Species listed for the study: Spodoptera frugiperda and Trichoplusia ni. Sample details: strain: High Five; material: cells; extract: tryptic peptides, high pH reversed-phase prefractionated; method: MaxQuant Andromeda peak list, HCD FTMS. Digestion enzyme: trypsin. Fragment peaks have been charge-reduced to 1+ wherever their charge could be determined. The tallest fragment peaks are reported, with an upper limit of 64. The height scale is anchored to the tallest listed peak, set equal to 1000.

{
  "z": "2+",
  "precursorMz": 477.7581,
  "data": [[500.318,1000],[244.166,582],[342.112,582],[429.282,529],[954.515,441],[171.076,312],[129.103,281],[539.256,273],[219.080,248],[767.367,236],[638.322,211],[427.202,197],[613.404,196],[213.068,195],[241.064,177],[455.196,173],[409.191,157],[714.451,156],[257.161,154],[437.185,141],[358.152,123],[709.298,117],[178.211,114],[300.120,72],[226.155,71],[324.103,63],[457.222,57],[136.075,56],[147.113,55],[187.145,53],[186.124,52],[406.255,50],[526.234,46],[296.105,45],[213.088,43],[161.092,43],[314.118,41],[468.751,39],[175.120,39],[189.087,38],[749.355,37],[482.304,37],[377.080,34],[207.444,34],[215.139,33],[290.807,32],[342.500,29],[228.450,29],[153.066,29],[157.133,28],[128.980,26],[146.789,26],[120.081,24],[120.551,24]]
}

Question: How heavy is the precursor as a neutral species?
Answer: 953.502 Da, the result of (m/z minus 1.00728) times 2.

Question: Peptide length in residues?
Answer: Number of residues: 9.

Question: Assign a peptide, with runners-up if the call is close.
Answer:
  C[Pyro-carbamidomethyl]PTLAGKPK: 0.90

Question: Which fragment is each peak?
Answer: y1 = 147.113, y2 = 244.166, y4 = 429.282, y5 = 500.318, y6 = 613.404, y7 = 714.451, y8^2+ = 406.255, b2 = 241.064, b3 = 342.112, b4 = 455.196, b5 = 526.234, y1-H2O = 129.103, y2-H2O = 226.155, b3-H2O = 324.103, b4-H2O = 437.185, a2 = 213.068, a3 = 314.118, a4 = 427.202, prec-H2O^2+ = 468.751, prec = 954.515, internal-GK = 186.124, internal-TL-CO = 187.145, internal-TL = 215.139, internal-AGK = 257.161

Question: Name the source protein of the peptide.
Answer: Caspase-1 (P89116, Spodoptera frugiperda), residues 163 to 171; it is shared, with other genes numbering 6.

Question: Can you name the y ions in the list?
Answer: y1, y2, y4, y5, y6, y7 and y8.

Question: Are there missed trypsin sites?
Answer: Count: 0.

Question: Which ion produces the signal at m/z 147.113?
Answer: Peak m/z 147.113 -> y1: the last residue (K), charge 1+.